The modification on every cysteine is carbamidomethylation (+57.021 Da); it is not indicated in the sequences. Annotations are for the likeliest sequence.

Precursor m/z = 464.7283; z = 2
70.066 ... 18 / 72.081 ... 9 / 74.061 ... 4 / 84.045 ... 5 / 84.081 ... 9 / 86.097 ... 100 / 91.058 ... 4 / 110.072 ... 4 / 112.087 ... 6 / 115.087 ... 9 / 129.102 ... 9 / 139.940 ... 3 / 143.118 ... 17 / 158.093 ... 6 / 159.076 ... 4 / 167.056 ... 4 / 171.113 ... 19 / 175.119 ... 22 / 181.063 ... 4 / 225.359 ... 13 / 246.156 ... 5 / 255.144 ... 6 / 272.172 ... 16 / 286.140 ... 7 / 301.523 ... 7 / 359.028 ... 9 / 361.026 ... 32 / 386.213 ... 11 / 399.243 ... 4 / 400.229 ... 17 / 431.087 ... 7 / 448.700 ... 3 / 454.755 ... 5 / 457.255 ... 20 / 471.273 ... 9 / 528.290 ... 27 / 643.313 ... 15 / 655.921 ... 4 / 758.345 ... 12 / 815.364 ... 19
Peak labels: {"y1": 175.119, "y2": 272.172, "y3": 386.213, "y4": 457.255, "y5": 528.290, "y6": 643.313, "y7": 758.345, "y8": 815.364, "b2": 171.113, "b3": 286.140, "y1-NH3": 158.093, "y2-NH3": 255.144, "a2": 143.118, "immonium P": 70.066, "immonium L/I": 86.097, "immonium R-NH3": 112.087}
Best match: LGDDAANPR
Probability correct: 0.99
Competing matches: none
PTMs: none; Elemental formula: C37H61N13O15; Monoisotopic mass: 927.4410 Da; Backbone bonds with an ion: 8 of 8; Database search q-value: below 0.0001; Observed mass: 927.442 Da; Residues whose order the peaks leave open: none

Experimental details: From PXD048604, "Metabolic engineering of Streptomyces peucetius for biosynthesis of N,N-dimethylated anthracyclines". The specimen is from Streptomyces peucetius subsp. caesius. Proteins were proteolysed with trypsin. MS instrument: Q Exactive HF | fragmentation: HCD.